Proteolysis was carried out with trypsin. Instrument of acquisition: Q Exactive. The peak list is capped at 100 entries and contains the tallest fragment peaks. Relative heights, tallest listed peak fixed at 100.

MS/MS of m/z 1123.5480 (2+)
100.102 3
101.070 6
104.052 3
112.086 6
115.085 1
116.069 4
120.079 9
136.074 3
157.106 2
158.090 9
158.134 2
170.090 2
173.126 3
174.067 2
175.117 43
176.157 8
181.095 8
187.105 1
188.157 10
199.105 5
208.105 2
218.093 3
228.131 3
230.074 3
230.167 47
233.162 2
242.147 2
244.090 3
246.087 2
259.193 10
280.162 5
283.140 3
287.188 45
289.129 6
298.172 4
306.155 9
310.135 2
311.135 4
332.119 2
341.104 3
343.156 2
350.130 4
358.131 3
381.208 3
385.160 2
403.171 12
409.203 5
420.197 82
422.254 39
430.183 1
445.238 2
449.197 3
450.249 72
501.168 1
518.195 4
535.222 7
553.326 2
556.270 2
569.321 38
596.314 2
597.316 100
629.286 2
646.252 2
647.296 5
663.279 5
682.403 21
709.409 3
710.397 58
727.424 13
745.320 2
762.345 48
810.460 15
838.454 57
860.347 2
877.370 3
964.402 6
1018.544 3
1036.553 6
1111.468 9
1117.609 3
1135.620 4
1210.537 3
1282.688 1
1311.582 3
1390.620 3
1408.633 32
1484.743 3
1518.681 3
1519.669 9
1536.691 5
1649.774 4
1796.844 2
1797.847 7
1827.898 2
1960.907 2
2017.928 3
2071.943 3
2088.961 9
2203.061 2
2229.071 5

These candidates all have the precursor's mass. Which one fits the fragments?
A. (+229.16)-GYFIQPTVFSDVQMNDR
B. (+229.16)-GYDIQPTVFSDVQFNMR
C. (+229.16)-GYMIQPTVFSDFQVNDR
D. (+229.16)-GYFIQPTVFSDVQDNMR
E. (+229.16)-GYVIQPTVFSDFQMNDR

Candidate D, (+229.16)-GYFIQPTVFSDVQDNMR.

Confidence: near certain, 99%
Annotation: 175.12 [y1+], 306.16 [y2+], 420.20 [y3+], 535.22 [y4+], 663.28 [y5+], 762.35 [y6+], 877.37 [y7+], 964.40 [y8+], 1111.47 [y9+], 1210.54 [y10+], 1311.58 [y11+], 1408.63 [y12+], 1536.69 [y13+], 1649.77 [y14+], 1796.84 [y15+], 287.19 [b1+], 450.25 [b2+], 597.32 [b3+], 710.40 [b4+], 838.45 [b5+], 1036.55 [b7+], 1135.62 [b8+], 1282.69 [b9+], 1484.74 [b11+], 157.11 [y1-H2O+], 158.09 [y1-NH3+], 289.13 [y2-NH3+], 403.17 [y3-NH3+], 518.20 [y4-NH3+], 646.25 [y5-NH3+], 745.32 [y6-NH3+], 860.35 [y7-NH3+], 1390.62 [y12-H2O+], 1518.68 [y13-H2O+], 1519.67 [y13-NH3+], 1018.54 [b7-H2O+], 1117.61 [b8-H2O+], 259.19 [a1+], 422.25 [a2+], 569.32 [a3+], 682.40 [a4+], 810.46 [a5+], 181.10 [internal PT-H2O], 199.11 [internal PT], 218.09 [internal NM-CO], 228.13 [internal VQ], 230.07 [internal DN], 242.15 [internal IQ], 244.09 [internal QD], 246.09 [internal NM], 280.16 [internal PTV-H2O], 283.14 [internal YF-CO], 298.17 [internal PTV], 311.14 [internal YF], 332.12 [internal FSD-H2O], 343.16 [internal DVQ], 350.13 [internal FSD], 358.13 [internal QDN], 445.24 [internal PTVF], 449.20 [internal VFSD], 647.30 [internal PTVFSD], 101.07 [imm. Q], 104.05 [imm. M], 112.09 [imm. R-NH3], 120.08 [imm. F], 136.07 [imm. Y], 230.17 [tag ion]